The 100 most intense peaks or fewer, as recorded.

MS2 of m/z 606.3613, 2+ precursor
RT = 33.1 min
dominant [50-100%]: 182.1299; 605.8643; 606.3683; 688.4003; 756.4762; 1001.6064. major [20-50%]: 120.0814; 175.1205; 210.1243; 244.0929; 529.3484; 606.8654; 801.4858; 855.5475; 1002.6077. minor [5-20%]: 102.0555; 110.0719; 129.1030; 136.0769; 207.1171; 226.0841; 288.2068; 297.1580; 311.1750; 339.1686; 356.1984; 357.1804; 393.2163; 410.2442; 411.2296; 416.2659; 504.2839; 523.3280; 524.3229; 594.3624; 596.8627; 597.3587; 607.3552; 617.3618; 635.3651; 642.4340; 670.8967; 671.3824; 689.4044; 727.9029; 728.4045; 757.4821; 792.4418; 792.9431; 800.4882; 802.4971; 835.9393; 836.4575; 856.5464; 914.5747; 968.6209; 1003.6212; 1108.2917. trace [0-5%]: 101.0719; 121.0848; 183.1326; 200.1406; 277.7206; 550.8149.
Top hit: ENLVNLIAVAR
Confidence in the match: 99%
Other candidates: none close
Calculated monoisotopic mass: 1210.7034 Da
Precursor mass error: +3.9 ppm
Share of listed intensity explained: 22%
Source protein: PrkA serine protein kinase C-terminal domain (DEACI_1900, A0A8S0XBH5)
Precursor neutral mass: 1210.708 Da
Order taken from the database: E1-N2, A8-A10
Marked peaks:
ion	m/z
y7	756.4762
y8	855.5475
y1	175.1205
b2	244.0929
y5	529.3484
b3	357.1804
y6	642.4340
y7 iso1	757.4821
b2-H2O	226.0841
b3-H2O	339.1686
y4	416.2659
a1	102.0555
y8 iso1	856.5464
y9	968.6209

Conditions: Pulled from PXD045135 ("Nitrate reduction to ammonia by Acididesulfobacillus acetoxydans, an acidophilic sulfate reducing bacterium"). The biological material was derived from Acididesulfobacillus acetoxydans. Conditions of this sample: strain: DSM 29876; material: cells; medium: anoxic basal medium with glycerol and yeast extract; time: mid-exponential phase; treatment: nitrate as electron acceptor (20 mM nitrate). Proteins were proteolysed with trypsin. These are HCD spectra acquired on Orbitrap Exploris 480.